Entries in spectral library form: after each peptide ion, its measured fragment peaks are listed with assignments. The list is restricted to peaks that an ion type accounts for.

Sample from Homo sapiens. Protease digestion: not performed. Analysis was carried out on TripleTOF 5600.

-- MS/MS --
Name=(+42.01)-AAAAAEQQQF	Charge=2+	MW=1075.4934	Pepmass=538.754
idx	m/z	相対強度	帰属
1	120.079	170	imm(F)
2	185.086	268	b2
3	256.127	999	b3
4	294.143	242	y2
5	327.167	743	b4
6	398.202	443	b5
7	422.206	264	y3
8	527.252	290	b6
9	732.331	190	y6-H2O
10	750.342	511	y6
11	821.384	464	y7
Chance of being right: 99%

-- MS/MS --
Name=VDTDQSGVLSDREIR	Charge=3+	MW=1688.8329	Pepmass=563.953
idx	m/z	相対強度	帰属
1	175.116	70	y1
2	187.107	124	a2
3	215.103	135	b2
4	288.207	126	y2
5	557.939	126	parent-H2O+++
6	621.824	73	y11-NH3++
7	687.854	213	y12++
8	757.371	50	y6-H2O
9	758.386	84	b14++
10	795.902	249	y14++
11	871.468	90	y7-NH3
12	1044.604	84	y9
13	1114.601	61	y10-NH3
14	1131.616	143	y10
15	1241.663	51	y11-H2O
16	1259.671	292	y11
17	1374.663	106	y12
18	1457.724	73	y13-H2O
19	1475.754	999	y13
20	1572.745	68	y14-H2O
21	1590.764	464	y14
Chance of being right: 99%

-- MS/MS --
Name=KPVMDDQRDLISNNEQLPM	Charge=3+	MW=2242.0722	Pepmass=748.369
idx	m/z	相対強度	帰属
1	247.110	767	y2
2	360.206	62	y3
3	445.166	45	SNNE internal
4	686.316	123	b6
5	990.496	57	b17-NH3++
6	998.997	135	b17++
7	1067.485	42	b9-H2O
8	1085.523	117	b9
9	1198.587	155	b10
10	1311.690	177	b11
11	1512.746	53	b13
12	1626.787	135	b14
13	1755.815	132	b15
14	1865.889	128	b16-H2O
15	1996.986	999	b17
Chance of being right: 99%